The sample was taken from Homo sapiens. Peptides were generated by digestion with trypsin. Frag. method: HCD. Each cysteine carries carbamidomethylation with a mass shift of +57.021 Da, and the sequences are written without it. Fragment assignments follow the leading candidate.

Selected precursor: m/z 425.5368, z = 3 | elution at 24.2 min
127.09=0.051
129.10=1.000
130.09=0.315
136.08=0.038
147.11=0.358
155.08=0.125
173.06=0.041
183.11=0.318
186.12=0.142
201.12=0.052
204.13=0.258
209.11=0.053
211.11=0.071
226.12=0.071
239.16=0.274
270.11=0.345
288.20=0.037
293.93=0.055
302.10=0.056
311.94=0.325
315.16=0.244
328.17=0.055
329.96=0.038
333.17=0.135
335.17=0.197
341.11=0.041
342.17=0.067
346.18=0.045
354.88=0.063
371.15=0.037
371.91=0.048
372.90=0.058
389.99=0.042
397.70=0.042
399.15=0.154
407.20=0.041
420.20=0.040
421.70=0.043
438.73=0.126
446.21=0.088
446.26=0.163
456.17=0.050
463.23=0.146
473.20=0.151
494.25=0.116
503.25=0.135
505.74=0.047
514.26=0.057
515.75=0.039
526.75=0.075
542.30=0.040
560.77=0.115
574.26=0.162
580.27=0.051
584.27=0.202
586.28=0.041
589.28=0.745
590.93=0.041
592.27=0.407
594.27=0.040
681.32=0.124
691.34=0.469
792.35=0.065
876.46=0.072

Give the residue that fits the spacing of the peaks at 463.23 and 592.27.
A gap of 129.04 fits glutamate (E), residue mass 129.04.

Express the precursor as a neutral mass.
By the relation M = (m/z − 1.00728) × 3, M is 1273.589 Da.

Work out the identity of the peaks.
127.09 a2; 129.10 y1-H2O; 130.09 y1-NH3; 147.11 y1; 155.08 b2; 173.06 int. GD; 186.12 int. GK; 270.11 b3; 302.10 int. GDE; 315.16 int. EGK; 335.17 y3; 342.17 b7++; 346.18 y6++; 371.15 a4; 399.15 b4; 438.73 y8++; 446.21 y4-NH3; 456.17 b5; 463.23 y4; 494.25 y9-H2O++; 503.25 y9++; 560.77 y10++; 574.26 y5-H2O; 580.27 y11-H2O++; 584.27 b6; 589.28 y11++; 592.27 y5; 691.34 y6; 876.46 y8

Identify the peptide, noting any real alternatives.
PGDEGKVEQGMK
Est. probability: 0.90

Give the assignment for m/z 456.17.
The signal at m/z 456.17 is annotated b5: the first 5 residues (PGDEG), charge 1+.

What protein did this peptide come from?
Pleckstrin homology domain-containing family G member 5 (PLEKHG5, O94827), residues 151 to 162.

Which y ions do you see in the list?
y1, y3, y4, y5, y6, y8, y9, y10 and y11.

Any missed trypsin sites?
The chain stayed uncut after K6, which makes 1.